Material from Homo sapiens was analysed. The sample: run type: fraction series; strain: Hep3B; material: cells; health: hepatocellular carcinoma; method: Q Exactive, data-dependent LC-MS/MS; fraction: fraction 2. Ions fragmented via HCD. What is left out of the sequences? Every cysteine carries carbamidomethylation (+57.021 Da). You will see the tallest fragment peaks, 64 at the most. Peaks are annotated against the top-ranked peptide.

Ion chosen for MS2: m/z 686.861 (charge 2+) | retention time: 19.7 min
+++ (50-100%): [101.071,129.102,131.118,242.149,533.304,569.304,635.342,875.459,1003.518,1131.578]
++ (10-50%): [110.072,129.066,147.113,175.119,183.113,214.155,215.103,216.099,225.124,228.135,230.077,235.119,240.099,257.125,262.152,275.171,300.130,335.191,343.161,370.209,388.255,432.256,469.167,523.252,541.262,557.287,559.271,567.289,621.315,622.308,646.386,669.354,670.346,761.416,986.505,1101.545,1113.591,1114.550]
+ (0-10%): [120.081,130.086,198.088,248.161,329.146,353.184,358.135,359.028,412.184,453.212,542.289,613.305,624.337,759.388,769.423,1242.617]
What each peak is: [(175.12, "y1"), (262.15, "y2"), (432.26, "y4"), (533.30, "y5"), (646.39, "y6"), (761.42, "y7"), (875.46, "y8"), (1003.52, "y9"), (1131.58, "y10"), (242.15, "b2"), (370.21, "b3"), (1114.55, "y10-NH3"), (557.29, "y10-H2O++"), (1242.62, "y11-NH3"), (621.32, "y11-H2O++"), (225.12, "b2-NH3"), (353.18, "b3-NH3"), (214.16, "a2"), (230.08, "ND internal"), (257.13, "QQ internal"), (343.16, "NDI internal"), (358.14, "QND internal"), (101.07, "imm(Q)")]
Hits: {"LQQQNDITGLSR": "confident, 99%"}
Calculated monoisotopic mass: 1371.7106 Da
Intensity explained: 48%
From protein: E3 ubiquitin-protein ligase TRIM33 (TRIM33, Q9UPN9)
Location: 396-407
Species: Homo sapiens
Measured neutral mass: 1371.707 Da